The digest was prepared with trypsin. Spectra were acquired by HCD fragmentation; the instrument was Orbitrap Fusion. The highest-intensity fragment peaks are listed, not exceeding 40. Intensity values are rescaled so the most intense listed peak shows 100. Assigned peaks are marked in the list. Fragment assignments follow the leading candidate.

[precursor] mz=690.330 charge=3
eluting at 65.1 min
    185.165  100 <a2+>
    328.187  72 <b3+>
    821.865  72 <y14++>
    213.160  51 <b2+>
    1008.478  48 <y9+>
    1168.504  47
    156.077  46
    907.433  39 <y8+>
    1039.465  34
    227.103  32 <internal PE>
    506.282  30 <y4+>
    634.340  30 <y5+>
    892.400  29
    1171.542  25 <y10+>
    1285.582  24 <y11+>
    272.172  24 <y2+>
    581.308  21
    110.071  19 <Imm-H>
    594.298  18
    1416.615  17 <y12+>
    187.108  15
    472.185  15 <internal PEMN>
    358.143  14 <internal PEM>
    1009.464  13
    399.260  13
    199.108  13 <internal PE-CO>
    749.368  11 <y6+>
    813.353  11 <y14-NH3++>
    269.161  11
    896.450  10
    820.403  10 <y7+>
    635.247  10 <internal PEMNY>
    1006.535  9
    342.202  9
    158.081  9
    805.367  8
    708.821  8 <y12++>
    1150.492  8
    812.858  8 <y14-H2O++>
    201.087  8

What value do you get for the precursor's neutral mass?
2067.968 Da. Working: subtract the proton mass 1.00728 from the m/z, then multiply by 3.

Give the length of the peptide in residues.
18 residues long.

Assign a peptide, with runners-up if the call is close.
LVDVPEMNYTSADQPHPR 0.99

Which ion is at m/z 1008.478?
Assignment for m/z 1008.478: y9+, i.e. the last 9 residues (TSADQPHPR), charge 1+.

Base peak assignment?
Ion a2+ is the peak at m/z 185.165: the first 2 residues (LV), charge 1+, minus CO.

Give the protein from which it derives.
Long chain acyl-CoA synthetase 6, peroxisomal (LACS6, Q8LPS1), residues 481 to 498 (shared; other genes: 1).